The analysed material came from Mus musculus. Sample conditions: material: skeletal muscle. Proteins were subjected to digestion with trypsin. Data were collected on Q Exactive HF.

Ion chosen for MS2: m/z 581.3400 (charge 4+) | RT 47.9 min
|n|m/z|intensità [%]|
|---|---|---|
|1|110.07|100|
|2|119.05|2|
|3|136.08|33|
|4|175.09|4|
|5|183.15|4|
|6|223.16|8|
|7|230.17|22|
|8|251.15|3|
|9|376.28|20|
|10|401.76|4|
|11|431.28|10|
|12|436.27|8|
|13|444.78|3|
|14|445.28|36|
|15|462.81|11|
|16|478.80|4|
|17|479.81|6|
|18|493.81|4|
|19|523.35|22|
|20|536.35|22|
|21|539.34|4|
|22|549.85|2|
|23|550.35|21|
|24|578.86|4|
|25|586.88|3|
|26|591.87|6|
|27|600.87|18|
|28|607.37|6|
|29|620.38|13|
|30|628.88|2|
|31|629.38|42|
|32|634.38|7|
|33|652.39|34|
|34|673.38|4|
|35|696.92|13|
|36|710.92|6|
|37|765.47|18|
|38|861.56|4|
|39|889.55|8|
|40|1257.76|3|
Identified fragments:
- y(1)+, 376.28
- y(2)+, 523.35
- y(3)+, 652.39
- y(4)+, 765.47
- b(4)++, 401.76
- b(5)+, 889.55
- b(5)++, 445.28
- b(6)++, 493.81
- b(7)++, 550.35
- b(8)++, 600.87
- b(9)+, 1257.76
- b(9)++, 629.38
- b(10)++, 710.92
- y(3)-H2O+, 634.38
- b(5)-H2O++, 436.27
- b(8)-H2O++, 591.87
- b(9)-H2O++, 620.38
- a(5)+, 861.56
- internal HI-CO, 223.16
- internal HI, 251.15
- immonium H, 110.07
- immonium Y, 136.08
- cleaved tag, 230.17
First choice: [+229.1629]-K[+229.1629]TGGSPITGYHIEFK[+229.1629] 0.90
Modifications: a TMT 6/10/11-plex tag on the N-terminus, a TMT 6/10/11-plex tag on K1 and a TMT 6/10/11-plex tag on K15 | Theoretical neutral mass: 2321.3352 Da | Precursor mass error: -1.9 ppm | Matched intensity: 81% | Backbone bonds with an ion: 11 of 14 | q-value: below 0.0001 | Protein match: Titin (Ttn, A2ASS6) | Species: Mus musculus